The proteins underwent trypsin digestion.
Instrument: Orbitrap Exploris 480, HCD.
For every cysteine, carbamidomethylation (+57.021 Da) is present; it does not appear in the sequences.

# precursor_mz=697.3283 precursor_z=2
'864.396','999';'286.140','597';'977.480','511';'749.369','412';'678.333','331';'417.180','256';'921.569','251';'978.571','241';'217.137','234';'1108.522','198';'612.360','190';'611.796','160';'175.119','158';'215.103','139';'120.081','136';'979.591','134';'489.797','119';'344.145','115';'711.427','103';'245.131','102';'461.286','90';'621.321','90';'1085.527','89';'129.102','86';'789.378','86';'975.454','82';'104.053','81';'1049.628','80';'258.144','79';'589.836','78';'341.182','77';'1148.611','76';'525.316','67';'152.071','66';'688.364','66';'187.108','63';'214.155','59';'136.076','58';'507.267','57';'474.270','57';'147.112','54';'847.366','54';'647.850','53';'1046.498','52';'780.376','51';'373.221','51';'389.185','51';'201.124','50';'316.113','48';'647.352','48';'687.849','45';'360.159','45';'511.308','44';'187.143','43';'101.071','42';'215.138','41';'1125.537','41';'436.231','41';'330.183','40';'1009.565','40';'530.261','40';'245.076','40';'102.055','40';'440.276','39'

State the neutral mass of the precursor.
The expression (m/z − 1.00728) × 2 evaluates to 1392.642 Da.

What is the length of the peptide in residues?
It contains 13 residues.

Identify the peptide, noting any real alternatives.
  GDIMIDAGNANFR (near certain)

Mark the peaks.
  175.119 y1
  436.231 y3
  507.267 y4
  678.333 y6
  749.369 y7
  864.396 y8
  977.480 y9
  1108.522 y10
  286.140 b3
  417.180 b4
  530.261 b5
  847.366 y8-NH3
  258.144 a3
  389.185 a4
  217.137 IM-CO internal
  245.131 IM internal
  360.159 DIM internal
  104.053 imm(M)
  120.081 imm(F)

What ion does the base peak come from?
It is y8 at m/z 864.396: the last 8 residues (DAGNANFR), charge 1+.

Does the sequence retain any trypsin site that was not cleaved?
None.

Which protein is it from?
6-phosphogluconate dehydrogenase, decarboxylating (gnd, Q1MFH7, Rhizobium johnstonii), residues 103 to 115; the same sequence is also encoded elsewhere (other genes: 8).